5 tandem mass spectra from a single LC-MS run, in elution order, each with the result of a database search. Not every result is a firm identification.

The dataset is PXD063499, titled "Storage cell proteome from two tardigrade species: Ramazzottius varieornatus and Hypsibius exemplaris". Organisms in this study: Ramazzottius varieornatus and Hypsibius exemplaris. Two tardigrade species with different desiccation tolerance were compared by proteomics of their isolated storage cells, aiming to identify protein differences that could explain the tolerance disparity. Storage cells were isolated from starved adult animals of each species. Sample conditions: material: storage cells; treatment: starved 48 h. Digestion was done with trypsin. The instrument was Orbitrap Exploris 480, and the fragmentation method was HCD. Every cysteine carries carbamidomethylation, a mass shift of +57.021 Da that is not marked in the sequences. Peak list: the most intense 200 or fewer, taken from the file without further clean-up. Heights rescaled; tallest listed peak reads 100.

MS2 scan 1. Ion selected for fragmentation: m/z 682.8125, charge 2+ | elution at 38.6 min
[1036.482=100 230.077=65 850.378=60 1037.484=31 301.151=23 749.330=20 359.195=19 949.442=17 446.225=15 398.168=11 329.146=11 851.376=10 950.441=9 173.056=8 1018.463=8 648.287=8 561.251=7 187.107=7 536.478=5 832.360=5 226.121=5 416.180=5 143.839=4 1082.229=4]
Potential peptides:
1. DGGVSVTTSDSPDK - 99%
Bond coverage: 10 of 13
Organism: Hypsibius exemplaris
Neutral mass: 1363.610 Da
Order not fixed by the main ion series: D1-G2, P12-K14
Identified fragments: 173.056 -> b2 | 187.107 -> int. VS | 230.077 -> b3 | 301.151 -> a4 | 329.146 -> b4 | 359.195 -> y3 | 398.168 -> b5-H2O | 416.180 -> b5 | 446.225 -> y4 | 561.251 -> y5 | 648.287 -> y6 | 749.330 -> y7 | 832.360 -> y8-H2O | 850.378 -> y8 | 851.376 -> y8 iso1 | 949.442 -> y9 | 950.441 -> y9 iso1 | 1018.463 -> y10-H2O | 1036.482 -> y10 | 1037.484 -> y10 iso1

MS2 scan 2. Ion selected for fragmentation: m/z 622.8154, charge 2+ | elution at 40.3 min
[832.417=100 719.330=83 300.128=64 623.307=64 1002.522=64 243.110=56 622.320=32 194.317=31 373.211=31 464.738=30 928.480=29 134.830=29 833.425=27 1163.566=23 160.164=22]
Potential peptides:
1. NQGIISSGPESR - 60%
2. NQGLISSGPESR - 30%
These differ only by I and L, which have the same mass.
Neutral mass: 1243.616 Da
Identified fragments for the first candidate: 243.110 -> b2 | 300.128 -> b3 | 464.738 -> y9-NH3 2+ | 719.330 -> y7 | 832.417 -> y8 | 833.425 -> y8 iso1 | 928.480 -> y9-NH3 | 1002.522 -> y10

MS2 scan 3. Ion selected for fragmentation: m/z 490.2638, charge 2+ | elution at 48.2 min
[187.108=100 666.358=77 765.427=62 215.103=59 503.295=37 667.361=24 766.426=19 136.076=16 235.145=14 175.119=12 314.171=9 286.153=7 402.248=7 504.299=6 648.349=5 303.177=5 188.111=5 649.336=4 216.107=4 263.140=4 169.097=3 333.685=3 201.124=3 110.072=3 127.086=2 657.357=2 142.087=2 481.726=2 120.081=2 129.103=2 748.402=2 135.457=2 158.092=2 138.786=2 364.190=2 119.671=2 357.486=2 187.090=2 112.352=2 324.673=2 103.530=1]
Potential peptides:
1. DVVYTVQR - 99%
Bond coverage: 6 of 7
Organism: Hypsibius exemplaris
Neutral mass: 978.513 Da
Order not fixed by the main ion series: D1-V2
Identified fragments: 136.076 -> Y immonium | 158.092 -> y1-NH3 | 175.119 -> y1 | 187.108 -> a2 | 188.111 -> a2 iso1 | 201.124 -> int. TV | 215.103 -> b2 | 216.107 -> b2 iso1 | 235.145 -> int. VY-CO | 263.140 -> int. VY | 286.153 -> y2-NH3 | 303.177 -> y2 | 314.171 -> b3 | 324.673 -> y5-H2O 2+ | 333.685 -> y5 2+ | 364.190 -> int. VYT | 402.248 -> y3 | 503.295 -> y4 | 504.299 -> y4 iso1 | 648.349 -> y5-H2O | 649.336 -> y5-NH3 | 666.358 -> y5 | 667.361 -> y5 iso1 | 748.402 -> y6-NH3 | 765.427 -> y6 | 766.426 -> y6 iso1

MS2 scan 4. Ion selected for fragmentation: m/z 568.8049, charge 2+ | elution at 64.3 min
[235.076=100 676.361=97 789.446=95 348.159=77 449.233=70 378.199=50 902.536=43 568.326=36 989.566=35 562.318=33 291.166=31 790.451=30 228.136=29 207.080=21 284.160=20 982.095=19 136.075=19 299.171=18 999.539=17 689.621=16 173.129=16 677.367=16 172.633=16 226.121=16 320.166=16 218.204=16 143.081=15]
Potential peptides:
1. M(ox)SLLNIASSGK - 99%
Bond coverage: 8 of 10
Organism: Hypsibius exemplaris
Neutral mass: 1135.595 Da
Order not fixed by the main ion series: S9-K11
Identified fragments: 207.080 -> a2 | 228.136 -> int. LN | 235.076 -> b2 | 284.160 -> b3-CH4SO | 291.166 -> y3 | 299.171 -> int. NIA | 320.166 -> a3 | 348.159 -> b3 | 378.199 -> y4 | 449.233 -> y5 | 562.318 -> y6 | 676.361 -> y7 | 677.367 -> y7 iso1 | 789.446 -> y8 | 790.451 -> y8 iso1 | 902.536 -> y9 | 989.566 -> y10

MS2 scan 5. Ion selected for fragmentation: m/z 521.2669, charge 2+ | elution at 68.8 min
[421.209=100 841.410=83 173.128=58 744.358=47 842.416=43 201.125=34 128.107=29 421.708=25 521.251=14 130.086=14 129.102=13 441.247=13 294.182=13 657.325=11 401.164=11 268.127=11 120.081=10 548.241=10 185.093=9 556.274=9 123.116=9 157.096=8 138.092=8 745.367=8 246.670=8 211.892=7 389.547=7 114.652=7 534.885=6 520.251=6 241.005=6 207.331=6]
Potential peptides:
1. VTPSTDFFK - 99%
Bond coverage: 6 of 8
Organism: Hypsibius exemplaris
Neutral mass: 1040.519 Da
Order not fixed by the main ion series: V1-T2, F8-K9
Identified fragments: 120.081 -> F immonium | 129.102 -> y1-H2O | 130.086 -> y1-NH3 | 157.096 -> int. PS-CO | 173.128 -> a2 | 185.093 -> int. PS | 201.125 -> b2 | 294.182 -> y2 | 421.209 -> y7 2+ | 421.708 -> y7 2+ iso1 | 441.247 -> y3 | 556.274 -> y4 | 657.325 -> y5 | 744.358 -> y6 | 745.367 -> y6 iso1 | 841.410 -> y7 | 842.416 -> y7 iso1